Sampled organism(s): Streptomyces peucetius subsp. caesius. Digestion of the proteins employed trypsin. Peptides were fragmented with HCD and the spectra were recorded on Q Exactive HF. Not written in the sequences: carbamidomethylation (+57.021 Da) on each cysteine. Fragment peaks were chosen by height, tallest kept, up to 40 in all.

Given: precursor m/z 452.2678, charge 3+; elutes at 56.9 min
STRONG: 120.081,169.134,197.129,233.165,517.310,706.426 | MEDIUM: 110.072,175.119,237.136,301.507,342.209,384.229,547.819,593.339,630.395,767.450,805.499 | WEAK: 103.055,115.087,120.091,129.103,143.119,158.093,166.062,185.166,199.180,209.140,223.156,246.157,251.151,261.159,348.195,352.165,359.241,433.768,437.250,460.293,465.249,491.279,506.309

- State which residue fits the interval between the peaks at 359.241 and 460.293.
  The match is threonine (T): gap 101.052, residue mass 101.048.

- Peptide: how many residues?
  Residue count: 12.

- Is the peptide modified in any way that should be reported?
  No, nothing to report.

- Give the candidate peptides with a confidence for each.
  FLLDVHLGTLAR [99%]

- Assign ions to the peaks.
  - 110.072: immonium H
- 120.081: immonium F
- 158.093: y1-NH3
- 175.119: y1
- 209.140: internal VH-CO
- 223.156: internal HL-CO
- 233.165: a2
- 237.136: internal VH
- 246.157: y2
- 251.151: internal HL
- 261.159: b2
- 342.209: y3-NH3
- 352.165: internal DVH
- 359.241: y3
- 384.229: y7++
- 433.768: y8++
- 460.293: y4
- 465.249: internal LDVH
- 491.279: y9++
- 517.310: y5
- 547.819: y10++
- 630.395: y6
- 767.450: y7

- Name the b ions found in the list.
  b2.

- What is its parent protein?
  Mut7-C ubiquitin/RNAse domain-containing protein (OGH68_20940, A0ABY6IA02), residues 91 to 102.

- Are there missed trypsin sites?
  No.

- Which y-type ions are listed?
  y1, y2, y3, y4, y5, y6, y7, y8, y9 and y10.